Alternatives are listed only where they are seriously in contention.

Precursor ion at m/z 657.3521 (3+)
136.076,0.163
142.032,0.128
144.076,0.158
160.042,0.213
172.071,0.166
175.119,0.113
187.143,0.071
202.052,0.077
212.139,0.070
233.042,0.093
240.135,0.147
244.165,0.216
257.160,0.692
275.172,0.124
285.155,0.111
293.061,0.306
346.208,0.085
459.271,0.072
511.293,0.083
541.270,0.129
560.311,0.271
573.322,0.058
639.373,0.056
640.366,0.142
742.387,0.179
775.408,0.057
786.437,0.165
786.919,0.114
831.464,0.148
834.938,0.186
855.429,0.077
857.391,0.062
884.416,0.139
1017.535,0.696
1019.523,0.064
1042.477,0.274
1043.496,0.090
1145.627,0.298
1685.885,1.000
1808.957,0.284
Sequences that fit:
1) [Carbamidomethyl]-NINAQNLKGESALTNAVR - probable
Molecular formula: C81H140N28O29
Bond coverage: 9 of 17
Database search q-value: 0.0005
Taxon: Flavobacterium johnsoniae
Observed mass: 1969.034 Da
Order not shown by the fragments: A4-L7, G9-E10, S11-L13, N15-V17
Fragment ions: 144.08 = a1, 172.07 = b1, 175.12 = y1, 257.16 = a2, 285.16 = b2, 459.27 = y4, 560.31 = y5, 573.32 = y11++, 742.39 = y14-NH3++, 786.44 = y15++, 831.46 = y8, 834.94 = y16-NH3++, 1017.54 = y10, 1145.63 = y11, 1685.89 = y16

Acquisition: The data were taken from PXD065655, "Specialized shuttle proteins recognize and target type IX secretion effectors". Taxon: Flavobacterium johnsoniae. Sample conditions: strain: CJ1827 (streptomycin-resistant derivative of ATCC 17061); material: cell lysate; medium: Casitone Yeast Extract (CYE); extract: anti-GFP co-immunoprecipitation after DSSO cross-linking. Digest: trypsin. The instrument in this experiment was Q Exactive Plus. Fragment m/z values are singly charged equivalents where a charge could be assigned, and as recorded otherwise.